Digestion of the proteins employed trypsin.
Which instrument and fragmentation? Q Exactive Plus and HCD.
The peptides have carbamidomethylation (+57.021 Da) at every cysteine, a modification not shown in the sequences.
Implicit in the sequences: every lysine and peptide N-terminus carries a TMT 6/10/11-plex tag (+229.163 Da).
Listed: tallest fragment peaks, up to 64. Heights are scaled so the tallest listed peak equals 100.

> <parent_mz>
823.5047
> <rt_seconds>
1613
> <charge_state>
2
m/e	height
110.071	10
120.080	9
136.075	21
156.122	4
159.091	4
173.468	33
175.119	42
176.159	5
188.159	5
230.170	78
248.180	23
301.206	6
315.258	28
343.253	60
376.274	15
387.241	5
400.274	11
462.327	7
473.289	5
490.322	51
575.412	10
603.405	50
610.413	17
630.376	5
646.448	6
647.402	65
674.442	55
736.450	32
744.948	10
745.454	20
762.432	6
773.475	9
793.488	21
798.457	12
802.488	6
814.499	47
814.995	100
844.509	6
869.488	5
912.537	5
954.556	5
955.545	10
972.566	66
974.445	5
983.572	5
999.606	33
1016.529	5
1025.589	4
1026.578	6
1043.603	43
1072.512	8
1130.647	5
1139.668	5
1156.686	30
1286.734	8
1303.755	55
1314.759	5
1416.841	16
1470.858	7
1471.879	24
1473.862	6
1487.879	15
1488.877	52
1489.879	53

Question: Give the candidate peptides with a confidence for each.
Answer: LFLAPLDKDR
Match confidence: 99%

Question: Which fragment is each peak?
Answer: 814.995 (prec-NH3++) | 230.170 (tag ion) | 972.566 (y6) | 647.402 (y3) | 343.253 (b1) | 674.442 (b4) | 1303.755 (y9) | 490.322 (b2) | 603.405 (b3) | 814.499 (prec-H2O++) | 1043.603 (y7) | 175.119 (y1) | 999.606 (b7) | 736.450 (b9++) | 1156.686 (y8) | 315.258 (a1) | 1471.879 (b9) | 798.457 (internal-PLDKD) | 575.412 (a3) | 955.545 (y6-NH3) | 120.080 (imm F) | 1286.734 (y9-NH3) | 462.327 (a2) | 762.432 (y4) | 646.448 (a4) | 1026.578 (y7-NH3) | 630.376 (y3-NH3) | 473.289 (internal-DK) | 1139.668 (y8-NH3) | 954.556 (y6-H2O) | 1025.589 (y7-H2O)

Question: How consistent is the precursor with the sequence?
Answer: The computed m/z is 823.5057; the error is therefore -1.2 ppm.